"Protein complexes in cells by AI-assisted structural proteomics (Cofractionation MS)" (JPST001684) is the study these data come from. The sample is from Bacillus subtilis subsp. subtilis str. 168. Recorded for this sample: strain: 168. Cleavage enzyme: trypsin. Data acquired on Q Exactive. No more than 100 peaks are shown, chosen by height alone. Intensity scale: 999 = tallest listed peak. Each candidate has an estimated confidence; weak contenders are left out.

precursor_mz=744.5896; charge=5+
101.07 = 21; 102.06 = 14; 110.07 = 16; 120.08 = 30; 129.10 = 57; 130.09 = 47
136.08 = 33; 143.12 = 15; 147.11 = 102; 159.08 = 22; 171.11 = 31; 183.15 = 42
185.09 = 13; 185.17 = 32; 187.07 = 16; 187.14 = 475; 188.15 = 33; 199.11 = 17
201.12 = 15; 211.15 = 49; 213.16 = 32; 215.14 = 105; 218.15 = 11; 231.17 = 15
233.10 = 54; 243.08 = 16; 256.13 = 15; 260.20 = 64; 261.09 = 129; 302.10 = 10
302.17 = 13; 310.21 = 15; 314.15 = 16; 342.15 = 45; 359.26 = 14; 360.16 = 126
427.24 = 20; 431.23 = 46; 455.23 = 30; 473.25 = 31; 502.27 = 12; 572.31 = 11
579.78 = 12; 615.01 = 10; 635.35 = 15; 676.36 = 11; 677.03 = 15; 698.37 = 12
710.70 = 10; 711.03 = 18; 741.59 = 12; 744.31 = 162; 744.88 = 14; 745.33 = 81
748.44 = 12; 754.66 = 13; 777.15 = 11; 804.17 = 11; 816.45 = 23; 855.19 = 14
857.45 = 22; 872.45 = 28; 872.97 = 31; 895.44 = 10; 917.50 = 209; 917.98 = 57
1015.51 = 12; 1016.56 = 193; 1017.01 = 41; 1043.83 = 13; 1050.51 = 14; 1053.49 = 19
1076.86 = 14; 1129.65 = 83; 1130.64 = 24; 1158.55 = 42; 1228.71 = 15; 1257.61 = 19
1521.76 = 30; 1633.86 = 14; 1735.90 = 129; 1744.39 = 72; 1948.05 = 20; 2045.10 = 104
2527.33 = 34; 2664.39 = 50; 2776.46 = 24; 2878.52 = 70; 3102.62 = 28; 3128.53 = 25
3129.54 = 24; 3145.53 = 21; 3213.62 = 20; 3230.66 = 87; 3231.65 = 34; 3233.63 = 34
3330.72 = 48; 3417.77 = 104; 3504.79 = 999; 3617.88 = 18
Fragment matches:
y1 147.11
y2 260.20
y3 359.26
y16(3+) 615.01
y22 2527.33
y23 2664.39
y25 2878.52
y27 3102.62
y29 3330.72
y30 3417.77
y31 3504.79
y32 3617.88
b2 215.14
b3 302.17
b18(2+) 1017.01
b19(3+) 710.70
y1-H2O 129.10
y1-NH3 130.09
y28-H2O 3213.62
y31-NH3(2+) 1744.39
b16-H2O(2+) 872.45
a2 187.14
internal PS 185.09
internal IV-CO 185.17
internal LS 201.12
internal IV 213.16
internal EVM-H2O 342.15
internal EVM 360.16
immonium E 102.06
immonium H 110.07
immonium Y 136.08
a2 iso1 188.15
Top hit: TLSSVESHTIHYGHIVDRPSDRVVEEVMVSVLK, probability 90%
Molecular formula: C162H264N46O52S; Calculated monoisotopic mass: 3717.9148 Da; Precursor mass error: -0.9 ppm; Bond coverage: 14 of 32; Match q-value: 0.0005; From protein: tRNA modification GTPase MnmE (mnmE, P25811); Location: 41-73; Species: Bacillus subtilis